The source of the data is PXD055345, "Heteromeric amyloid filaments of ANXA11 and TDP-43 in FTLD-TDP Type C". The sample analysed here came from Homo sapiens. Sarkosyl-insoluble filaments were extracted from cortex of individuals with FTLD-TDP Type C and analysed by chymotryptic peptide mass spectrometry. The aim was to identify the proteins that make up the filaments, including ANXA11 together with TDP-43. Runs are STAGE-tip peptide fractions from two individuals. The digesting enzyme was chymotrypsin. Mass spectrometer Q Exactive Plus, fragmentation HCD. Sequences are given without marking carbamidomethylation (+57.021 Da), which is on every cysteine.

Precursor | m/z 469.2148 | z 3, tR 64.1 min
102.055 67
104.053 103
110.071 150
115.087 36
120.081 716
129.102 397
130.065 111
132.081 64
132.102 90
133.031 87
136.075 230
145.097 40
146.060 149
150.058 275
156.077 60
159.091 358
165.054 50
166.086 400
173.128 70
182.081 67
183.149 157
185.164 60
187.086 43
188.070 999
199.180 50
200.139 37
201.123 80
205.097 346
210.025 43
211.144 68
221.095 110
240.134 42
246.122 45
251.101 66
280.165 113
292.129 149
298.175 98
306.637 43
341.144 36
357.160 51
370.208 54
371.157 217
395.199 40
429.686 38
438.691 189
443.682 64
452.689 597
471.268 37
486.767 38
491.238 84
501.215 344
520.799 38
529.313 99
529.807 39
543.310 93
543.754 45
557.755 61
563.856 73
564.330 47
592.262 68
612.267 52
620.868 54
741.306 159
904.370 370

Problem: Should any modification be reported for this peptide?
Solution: No.

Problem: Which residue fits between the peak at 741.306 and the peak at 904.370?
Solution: The two peaks differ by 163.064; this matches tyrosine (Y), residue mass 163.063.

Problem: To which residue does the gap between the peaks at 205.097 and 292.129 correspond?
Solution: Measured gap 87.032 versus residue mass 87.032: a match to serine (S).

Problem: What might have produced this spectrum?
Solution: ASCRHEYPLSW - secure

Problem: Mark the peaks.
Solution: Imm-E 102.055, Imm-H 110.071, Imm-Y 136.075, Imm-W 159.091, y_1-H2O 187.086, y_1 205.097, internal PLS-H2O 280.165, y_2 292.129, internal PLS 298.175, b_5++ 306.637, b_6++ 371.157, b_7-H2O++ 443.682, b_7++ 452.689, b_8++ 501.215, b_9++ 557.755, b_10-H2O++ 592.262, b_5 612.267, b_6 741.306, b_7 904.370

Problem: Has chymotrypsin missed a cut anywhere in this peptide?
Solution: The peptide has 1, after L9.